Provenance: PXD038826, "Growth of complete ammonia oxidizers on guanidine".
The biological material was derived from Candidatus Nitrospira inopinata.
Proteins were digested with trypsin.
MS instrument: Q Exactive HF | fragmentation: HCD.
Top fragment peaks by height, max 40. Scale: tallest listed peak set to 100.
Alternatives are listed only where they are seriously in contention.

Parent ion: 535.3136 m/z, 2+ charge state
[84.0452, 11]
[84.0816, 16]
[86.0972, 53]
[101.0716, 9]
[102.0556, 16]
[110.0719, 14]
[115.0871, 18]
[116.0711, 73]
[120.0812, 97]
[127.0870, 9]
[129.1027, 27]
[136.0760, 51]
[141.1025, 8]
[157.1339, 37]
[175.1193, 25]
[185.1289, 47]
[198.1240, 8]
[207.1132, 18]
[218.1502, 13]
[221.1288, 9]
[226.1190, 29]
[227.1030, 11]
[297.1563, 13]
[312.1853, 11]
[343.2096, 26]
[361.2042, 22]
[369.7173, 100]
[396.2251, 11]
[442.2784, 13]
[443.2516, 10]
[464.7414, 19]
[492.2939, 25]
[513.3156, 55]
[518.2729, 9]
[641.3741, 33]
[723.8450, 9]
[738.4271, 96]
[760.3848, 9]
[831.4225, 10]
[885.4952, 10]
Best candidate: ALFPQAVPAR (prob. 99%)
Precursor error: +4.3 ppm; Matched intensity: 65%; Bond coverage: 7 of 9; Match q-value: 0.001; Protein match: Probable nicotinate-nucleotide pyrophosphorylase [carboxylating] (nadC, A0A0S4KUD9); Location: 30-39; Neutral mass: 1068.613 Da; Stretches of unproven order: A1-L2, P8-A9
Marked peaks: [(369.7173, "y7(2+)"), (120.0812, "immonium F"), (738.4271, "y7"), (513.3156, "y5"), (86.0972, "immonium L/I"), (185.1289, "b2"), (157.1339, "a2"), (641.3741, "y6"), (226.1190, "int(PQ)"), (343.2096, "y3"), (175.1193, "y1"), (361.2042, "y7-NH3(2+)"), (297.1563, "int(PQA)"), (442.2784, "y4"), (84.0452, "immonium Q-NH3"), (396.2251, "int(PQAV)"), (885.4952, "y8"), (443.2516, "y8(2+)"), (101.0716, "immonium Q"), (198.1240, "int(PQ-CO)")]